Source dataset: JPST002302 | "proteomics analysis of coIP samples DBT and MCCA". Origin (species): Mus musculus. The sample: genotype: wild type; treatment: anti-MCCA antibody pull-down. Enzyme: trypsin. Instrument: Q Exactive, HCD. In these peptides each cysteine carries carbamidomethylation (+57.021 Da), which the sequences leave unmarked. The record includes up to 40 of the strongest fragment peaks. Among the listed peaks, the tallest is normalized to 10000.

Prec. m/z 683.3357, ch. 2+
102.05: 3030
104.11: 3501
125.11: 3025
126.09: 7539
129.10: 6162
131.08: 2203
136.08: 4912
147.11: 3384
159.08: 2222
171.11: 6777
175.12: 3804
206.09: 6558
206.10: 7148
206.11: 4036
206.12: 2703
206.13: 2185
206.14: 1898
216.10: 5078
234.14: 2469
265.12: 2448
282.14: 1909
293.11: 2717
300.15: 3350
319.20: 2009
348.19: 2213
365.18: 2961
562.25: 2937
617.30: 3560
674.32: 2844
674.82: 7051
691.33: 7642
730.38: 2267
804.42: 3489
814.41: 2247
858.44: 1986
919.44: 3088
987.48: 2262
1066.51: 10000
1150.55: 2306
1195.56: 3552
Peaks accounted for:
147.11  y1 +K
234.14  y2 +S
348.19  y3 +N
691.33  y6 +SQQ
804.42  y7 +I
919.44  y8 +D
1066.51  y9 +F
1195.56  y10 +E
171.11  b1 +[Acetyl]-K
300.15  b2 +E
562.25  b4 +FD
129.10  y1-H2O
282.14  b2-H2O
674.32  prec-H2O^2
674.82  prec-NH3^2
216.10  int SQ
102.05  immonium E
Proposed sequence: [Acetyl]-KEFDISQQNSK
Confidence: 90%
Chemical formula: C58H92N16O22
Monoisotopic mass: 1364.6572 Da
Precursor mass error: -0.3 ppm
Explained intensity: 49%
Protein: Myosin-6 (Myh6, Q02566)
Residues: 1085-1095
Measured neutral mass: 1364.657 Da
Order not shown by the fragments: S6-Q8